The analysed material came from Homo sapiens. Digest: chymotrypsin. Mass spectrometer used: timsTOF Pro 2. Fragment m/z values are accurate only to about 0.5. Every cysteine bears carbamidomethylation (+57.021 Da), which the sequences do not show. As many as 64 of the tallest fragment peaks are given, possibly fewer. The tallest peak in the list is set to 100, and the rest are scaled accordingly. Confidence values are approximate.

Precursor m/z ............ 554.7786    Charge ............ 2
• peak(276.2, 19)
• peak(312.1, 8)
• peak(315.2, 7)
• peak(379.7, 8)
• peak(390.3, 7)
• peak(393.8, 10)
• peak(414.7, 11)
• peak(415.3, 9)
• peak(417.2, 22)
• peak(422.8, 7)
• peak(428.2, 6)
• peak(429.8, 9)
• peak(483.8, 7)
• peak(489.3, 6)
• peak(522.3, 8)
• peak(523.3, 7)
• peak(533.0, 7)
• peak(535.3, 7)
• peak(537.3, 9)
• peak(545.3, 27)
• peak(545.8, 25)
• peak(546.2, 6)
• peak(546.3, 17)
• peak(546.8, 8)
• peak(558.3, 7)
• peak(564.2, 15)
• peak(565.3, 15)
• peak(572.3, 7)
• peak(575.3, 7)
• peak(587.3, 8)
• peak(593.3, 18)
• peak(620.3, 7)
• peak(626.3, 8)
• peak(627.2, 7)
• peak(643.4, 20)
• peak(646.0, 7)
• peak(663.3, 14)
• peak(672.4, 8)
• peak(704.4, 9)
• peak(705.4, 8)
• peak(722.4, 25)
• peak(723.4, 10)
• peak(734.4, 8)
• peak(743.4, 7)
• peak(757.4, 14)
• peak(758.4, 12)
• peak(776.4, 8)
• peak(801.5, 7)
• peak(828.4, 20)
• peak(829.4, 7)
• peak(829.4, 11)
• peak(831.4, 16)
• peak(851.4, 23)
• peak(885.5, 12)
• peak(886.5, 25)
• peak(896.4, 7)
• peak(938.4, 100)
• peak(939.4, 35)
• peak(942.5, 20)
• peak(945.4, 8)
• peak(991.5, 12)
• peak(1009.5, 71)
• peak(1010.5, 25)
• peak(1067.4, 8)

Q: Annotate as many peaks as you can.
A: 276.2 y2 +KE, 522.3 y4 +FV, 593.3 y5 +A, 722.4 y6 +E, 851.4 y7 +E, 938.4 y8 +S, 1009.5 y9 +A, 587.3 b6, 734.4 b7 +F, 575.3 y5-H2O, 704.4 y6-H2O, 991.5 y9-H2O, 545.8 precursor-H2O 2+, 723.4 y6 M+1, 939.4 y8 M+1, 1010.5 y9 M+1

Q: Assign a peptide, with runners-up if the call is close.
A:
  VASEEAFVKE: 99%